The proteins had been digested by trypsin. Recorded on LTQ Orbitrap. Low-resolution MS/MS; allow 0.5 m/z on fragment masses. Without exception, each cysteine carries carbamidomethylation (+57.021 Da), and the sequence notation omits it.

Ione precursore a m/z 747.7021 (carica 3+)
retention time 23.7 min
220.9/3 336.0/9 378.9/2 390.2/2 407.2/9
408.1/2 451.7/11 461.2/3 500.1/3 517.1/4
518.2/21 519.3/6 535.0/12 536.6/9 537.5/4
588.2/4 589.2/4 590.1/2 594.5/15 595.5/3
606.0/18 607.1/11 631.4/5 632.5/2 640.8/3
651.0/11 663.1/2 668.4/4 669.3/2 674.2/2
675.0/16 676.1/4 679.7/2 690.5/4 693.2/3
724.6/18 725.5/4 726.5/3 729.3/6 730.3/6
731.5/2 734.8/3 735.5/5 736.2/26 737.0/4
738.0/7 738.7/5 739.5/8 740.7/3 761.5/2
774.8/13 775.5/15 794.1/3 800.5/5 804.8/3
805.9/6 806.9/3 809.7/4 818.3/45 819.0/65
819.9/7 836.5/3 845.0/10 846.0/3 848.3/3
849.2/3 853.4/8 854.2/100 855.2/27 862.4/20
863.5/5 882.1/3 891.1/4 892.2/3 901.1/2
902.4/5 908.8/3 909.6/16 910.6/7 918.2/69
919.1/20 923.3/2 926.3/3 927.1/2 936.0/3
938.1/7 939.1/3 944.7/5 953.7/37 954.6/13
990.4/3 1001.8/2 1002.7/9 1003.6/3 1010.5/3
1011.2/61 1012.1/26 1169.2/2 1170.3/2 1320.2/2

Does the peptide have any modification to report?
Modifications to report: none.

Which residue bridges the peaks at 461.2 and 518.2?
Measured gap 57.0 versus residue mass 57.0: a match to glycine (G).

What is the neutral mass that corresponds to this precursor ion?
Mass (neutral) 2240.084 Da, computed as (m/z − 1.00728) × 3.

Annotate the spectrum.
461.2 (y4); 518.2 (y5 +G); 902.4 (y8 +RDI); 451.7 (y8 2+); 536.6 (y10 2+ +GL); 594.5 (y11 2+ +D); 651.0 (y12 2+ +L); 724.6 (y13 2+ +F); 774.8 (y14 2+ +T); 818.3 (y15 2+ +S); 854.2 (y16 2+ +A); 918.2 (y17 2+ +Q); 953.7 (y18 2+ +A); 1011.2 (y19 2+ +D); 220.9 (b2 +GY); 336.0 (b3 +D); 407.2 (b4 +A); 535.0 (b5 +Q); 606.0 (b6 +A); 693.2 (b7 +S); 794.1 (b8 +T); 1169.2 (b11 +FLD); 805.9 (b15 2+); 862.4 (b16 2+ +I); 926.3 (b18 2+ +GA); 990.4 (b19 2+ +Q); 500.1 (y5-H2O); 845.0 (y16-H2O 2+); 675.0 (b7-H2O); 923.3 (b9-H2O); 739.5 (b14-H2O 2+ or b14-NH3 2+); 408.1 (b4 M+1); 519.3 (y5 M+1); 1170.3 (b11 M+1)

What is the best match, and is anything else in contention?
{"GYDAQASTFLDGLRDIGAQSR": 0.99}

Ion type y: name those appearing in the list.
y4, y5, y8, y10, y11, y12, y13, y14, y15, y16, y17, y18 and y19.

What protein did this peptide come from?
TonB-dependent receptor BfrD (bfrD, A0ABM9IQM6, Ralstonia pickettii), residues 122 to 142; number of other genes with the same peptide: 3.

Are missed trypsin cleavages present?
1, on the C-terminal side of R14.